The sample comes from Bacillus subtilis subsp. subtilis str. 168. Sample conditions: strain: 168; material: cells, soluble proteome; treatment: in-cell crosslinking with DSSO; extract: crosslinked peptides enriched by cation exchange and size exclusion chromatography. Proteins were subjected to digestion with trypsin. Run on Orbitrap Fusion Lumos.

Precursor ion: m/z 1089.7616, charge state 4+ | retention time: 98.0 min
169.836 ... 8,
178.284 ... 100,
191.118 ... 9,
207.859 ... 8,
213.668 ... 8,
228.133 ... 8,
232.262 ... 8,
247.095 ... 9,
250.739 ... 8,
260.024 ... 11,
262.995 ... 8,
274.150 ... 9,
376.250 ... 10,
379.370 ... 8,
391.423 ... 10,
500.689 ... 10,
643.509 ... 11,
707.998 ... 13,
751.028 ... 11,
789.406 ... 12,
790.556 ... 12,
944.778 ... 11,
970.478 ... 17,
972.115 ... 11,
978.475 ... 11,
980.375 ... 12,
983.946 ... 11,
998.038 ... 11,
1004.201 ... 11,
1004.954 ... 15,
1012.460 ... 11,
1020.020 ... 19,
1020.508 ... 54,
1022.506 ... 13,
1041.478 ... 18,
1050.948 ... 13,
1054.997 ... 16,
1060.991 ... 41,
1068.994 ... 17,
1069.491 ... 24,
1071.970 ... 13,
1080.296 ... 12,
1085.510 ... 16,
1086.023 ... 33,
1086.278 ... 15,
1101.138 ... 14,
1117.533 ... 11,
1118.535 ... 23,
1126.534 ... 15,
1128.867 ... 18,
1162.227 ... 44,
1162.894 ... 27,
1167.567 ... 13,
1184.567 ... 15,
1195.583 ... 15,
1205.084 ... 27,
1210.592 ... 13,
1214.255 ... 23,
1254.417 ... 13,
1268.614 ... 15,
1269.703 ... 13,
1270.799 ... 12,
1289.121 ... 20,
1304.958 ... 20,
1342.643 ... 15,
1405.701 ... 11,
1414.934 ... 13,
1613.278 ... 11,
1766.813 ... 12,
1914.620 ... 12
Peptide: DM[Oxidation]FIDIGASSREEALEWGVLPGDMIVPHFEFTVM[Oxidation]NNEK
Certainty: 0.35
Competing matches: DM[Oxidation]FIDIGASSREEALEWGVLPGDM[Oxidation]IVPHFEFTVMNNEK [0.25]
Localization is not certain.
Observed mass: 4355.017 Da
What each peak is (top candidate): 1060.991: y_18++; 1117.533: y_19++; 983.946: b_17++; 1012.460: b_18++; 1118.535: b_20++; 1195.583: b_22++; 1085.510: prec-NH3++++